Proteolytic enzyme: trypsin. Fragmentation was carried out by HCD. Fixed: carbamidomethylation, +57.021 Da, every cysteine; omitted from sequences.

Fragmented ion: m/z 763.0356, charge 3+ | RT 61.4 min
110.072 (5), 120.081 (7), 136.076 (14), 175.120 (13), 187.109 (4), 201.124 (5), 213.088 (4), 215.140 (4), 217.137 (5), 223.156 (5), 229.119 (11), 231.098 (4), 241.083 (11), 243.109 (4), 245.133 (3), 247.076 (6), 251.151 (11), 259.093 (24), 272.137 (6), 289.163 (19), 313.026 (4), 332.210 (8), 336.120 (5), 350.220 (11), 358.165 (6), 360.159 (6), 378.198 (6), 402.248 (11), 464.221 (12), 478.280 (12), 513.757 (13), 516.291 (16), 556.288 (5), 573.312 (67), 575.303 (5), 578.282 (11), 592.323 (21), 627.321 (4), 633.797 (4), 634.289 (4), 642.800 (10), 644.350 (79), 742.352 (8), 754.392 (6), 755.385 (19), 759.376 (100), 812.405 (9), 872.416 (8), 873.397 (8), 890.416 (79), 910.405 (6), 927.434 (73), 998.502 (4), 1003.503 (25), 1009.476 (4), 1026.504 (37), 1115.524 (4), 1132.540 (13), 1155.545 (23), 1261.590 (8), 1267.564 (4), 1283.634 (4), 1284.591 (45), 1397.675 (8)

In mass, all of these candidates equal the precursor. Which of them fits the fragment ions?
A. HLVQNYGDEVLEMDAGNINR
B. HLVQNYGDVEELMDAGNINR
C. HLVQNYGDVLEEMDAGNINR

Which one? B, HLVQNYGDVEELMDAGNINR. Number of matched b and y ions: 21 for A, 27 for B and 21 for C.

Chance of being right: 99%
Peak annotations: 759.376 y7, 644.350 y6, 890.416 y8, 927.434 b8, 573.312 y5, 1284.591 b11, 1026.504 b9, 1003.503 y9, 259.093 int EE, 1155.545 b10, 592.323 b5, 755.385 b6, 289.163 y2, 516.291 y4, 136.076 imm(Y), 1132.540 y10, 175.120 y1, 513.757 b9 2+, 464.221 b8 2+, 478.280 b4, 350.220 b3, 402.248 y3, 229.119 int VE, 241.083 int EE-H2O, 578.282 b10 2+, 251.151 b2, 642.800 b11 2+, 812.405 b7, 1261.590 y11, 742.352 y7-NH3, 873.397 y8-NH3, 332.210 b3-H2O, 1397.675 b12, 272.137 y2-NH3, 247.076 int MD, 360.159 int LMD, 358.165 int VEE, 910.405 b8-NH3, 378.198 b6 2+, 556.288 y5-NH3, 110.072 imm(H), 336.120 int YGD, 201.124 int VE-CO, 217.137 int LM-CO, 223.156 a2, 1267.564 b11-NH3, 633.797 b11-H2O 2+, 627.321 y6-NH3, 1115.524 y10-NH3, 1009.476 b9-NH3, 243.109 int QN, 634.289 b11-NH3 2+, 231.098 int EE-CO, 245.133 int LM